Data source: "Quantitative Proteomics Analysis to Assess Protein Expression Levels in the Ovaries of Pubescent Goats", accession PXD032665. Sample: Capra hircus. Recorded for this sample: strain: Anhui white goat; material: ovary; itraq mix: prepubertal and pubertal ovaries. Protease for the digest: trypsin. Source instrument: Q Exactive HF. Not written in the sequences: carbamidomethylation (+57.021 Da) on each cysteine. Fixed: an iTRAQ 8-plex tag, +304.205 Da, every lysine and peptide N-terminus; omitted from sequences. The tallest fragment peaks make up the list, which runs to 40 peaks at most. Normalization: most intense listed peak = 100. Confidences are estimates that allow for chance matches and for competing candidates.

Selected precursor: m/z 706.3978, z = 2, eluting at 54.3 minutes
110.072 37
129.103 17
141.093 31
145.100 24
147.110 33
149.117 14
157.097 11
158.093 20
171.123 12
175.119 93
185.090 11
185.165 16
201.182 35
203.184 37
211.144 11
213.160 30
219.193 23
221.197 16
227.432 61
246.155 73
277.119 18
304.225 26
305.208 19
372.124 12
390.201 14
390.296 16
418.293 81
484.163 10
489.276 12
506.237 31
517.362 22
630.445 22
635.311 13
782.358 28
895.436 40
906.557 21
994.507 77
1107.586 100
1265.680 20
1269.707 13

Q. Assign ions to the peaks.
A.
175.119: y1
246.155: y2
506.237: y4
782.358: y6
895.436: y7
994.507: y8
418.293: b1
517.362: b2
630.445: b3
906.557: b5
158.093: y1-NH3
390.296: a1
185.165: internal-VL-CO
213.160: internal-VL
277.119: internal-FE
390.201: internal-LFE

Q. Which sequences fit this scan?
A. IVLFEMEAR [0.99]